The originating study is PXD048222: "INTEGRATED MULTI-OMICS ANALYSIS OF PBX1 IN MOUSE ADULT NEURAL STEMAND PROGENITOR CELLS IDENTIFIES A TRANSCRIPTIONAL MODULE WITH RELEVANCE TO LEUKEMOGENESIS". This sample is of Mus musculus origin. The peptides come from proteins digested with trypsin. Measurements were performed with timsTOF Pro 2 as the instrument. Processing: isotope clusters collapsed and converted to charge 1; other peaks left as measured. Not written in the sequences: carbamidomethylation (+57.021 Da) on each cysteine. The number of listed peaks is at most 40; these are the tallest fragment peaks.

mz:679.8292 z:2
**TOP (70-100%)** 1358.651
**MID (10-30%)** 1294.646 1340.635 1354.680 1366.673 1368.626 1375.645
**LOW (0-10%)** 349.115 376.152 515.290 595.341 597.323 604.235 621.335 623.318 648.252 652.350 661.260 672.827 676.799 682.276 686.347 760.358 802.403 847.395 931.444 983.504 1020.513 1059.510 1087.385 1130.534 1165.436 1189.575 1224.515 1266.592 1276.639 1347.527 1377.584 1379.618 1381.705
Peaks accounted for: y5 = 515.290; y6 +H = 652.350; y9 +PYA = 983.504; y10 +M(ox) = 1130.534; b3 +EVM(ox) = 376.152; prec = 1358.651
Best match: EVM(ox)PYAHGPSVR
P(correct): 90%
PTMs: oxidation on M3 | Elemental formula: C59H91N17O18S | Calculated monoisotopic mass: 1357.6449 Da | Error: -0.8 ppm | Share of listed intensity explained: 47% | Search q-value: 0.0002 | Measured neutral mass: 1357.644 Da | Stretches of unproven order: E1-V2, P4-A6, G8-R12